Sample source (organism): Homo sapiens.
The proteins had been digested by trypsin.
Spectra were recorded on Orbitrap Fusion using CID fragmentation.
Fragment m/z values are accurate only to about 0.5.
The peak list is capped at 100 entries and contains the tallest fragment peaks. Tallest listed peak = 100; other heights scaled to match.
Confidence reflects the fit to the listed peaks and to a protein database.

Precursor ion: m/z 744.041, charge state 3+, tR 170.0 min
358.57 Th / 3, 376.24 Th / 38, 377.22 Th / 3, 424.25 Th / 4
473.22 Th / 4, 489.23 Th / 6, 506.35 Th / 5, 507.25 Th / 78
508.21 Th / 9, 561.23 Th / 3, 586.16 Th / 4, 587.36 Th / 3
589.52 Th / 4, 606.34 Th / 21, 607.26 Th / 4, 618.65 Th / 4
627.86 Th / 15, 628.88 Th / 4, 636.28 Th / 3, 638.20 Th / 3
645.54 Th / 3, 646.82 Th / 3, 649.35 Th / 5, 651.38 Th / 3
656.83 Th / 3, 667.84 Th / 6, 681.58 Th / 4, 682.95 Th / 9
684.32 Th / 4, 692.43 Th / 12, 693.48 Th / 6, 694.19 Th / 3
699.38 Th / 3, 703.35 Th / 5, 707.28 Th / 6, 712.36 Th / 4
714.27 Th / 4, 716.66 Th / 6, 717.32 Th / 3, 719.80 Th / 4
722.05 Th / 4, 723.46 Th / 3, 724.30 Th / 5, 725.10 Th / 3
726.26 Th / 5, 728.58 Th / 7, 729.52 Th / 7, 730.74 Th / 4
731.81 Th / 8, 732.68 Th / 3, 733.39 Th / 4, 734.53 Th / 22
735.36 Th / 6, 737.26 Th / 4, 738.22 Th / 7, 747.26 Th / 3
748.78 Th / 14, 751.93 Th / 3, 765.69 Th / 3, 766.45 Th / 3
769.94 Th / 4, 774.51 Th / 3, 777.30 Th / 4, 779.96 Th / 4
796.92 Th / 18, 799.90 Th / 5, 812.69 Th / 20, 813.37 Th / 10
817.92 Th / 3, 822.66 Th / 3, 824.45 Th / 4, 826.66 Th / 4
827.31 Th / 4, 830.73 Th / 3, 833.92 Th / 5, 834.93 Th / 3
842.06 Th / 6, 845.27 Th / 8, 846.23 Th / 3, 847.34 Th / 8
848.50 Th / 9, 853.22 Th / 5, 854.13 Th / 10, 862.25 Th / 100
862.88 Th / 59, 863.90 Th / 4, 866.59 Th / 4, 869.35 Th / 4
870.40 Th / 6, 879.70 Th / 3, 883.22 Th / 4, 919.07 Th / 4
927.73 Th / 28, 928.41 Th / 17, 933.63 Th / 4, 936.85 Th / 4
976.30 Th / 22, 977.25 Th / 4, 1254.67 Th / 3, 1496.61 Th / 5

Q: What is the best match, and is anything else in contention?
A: HNIM(+15.99)DFAMPYFIQVMK(+229.16)
How sure: 95%

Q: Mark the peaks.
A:
- y1 +K(+229.16), 376.24
- y2 +M, 507.25
- y3 +V, 606.34
- y4 +Q, 734.53
- y8, 1254.67
- y8(2+), 627.86
- b7, 845.27
- b8 +M, 976.30
- b11(2+) +PYF, 692.43
- b12 +I, 1496.61
- b12(2+), 748.78
- b13(2+) +Q, 812.69
- b14(2+) +V, 862.25
- b15(2+) +M, 927.73
- y4-NH3, 717.32
- b7-H2O, 827.31
- y1 isotope, 377.22
- y2 isotope, 508.21
- y3 isotope, 607.26
- y4 isotope, 735.36
- b7 isotope, 846.23
- b8 isotope, 977.25

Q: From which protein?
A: Clathrin heavy chain 1 (CLTC, Q00610), residues 1589 to 1604.

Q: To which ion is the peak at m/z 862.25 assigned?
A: The ion at m/z 862.25 is b14(2+), corresponding to the first 14 residues (HNIMDFAMPYFIQV), charge 2+.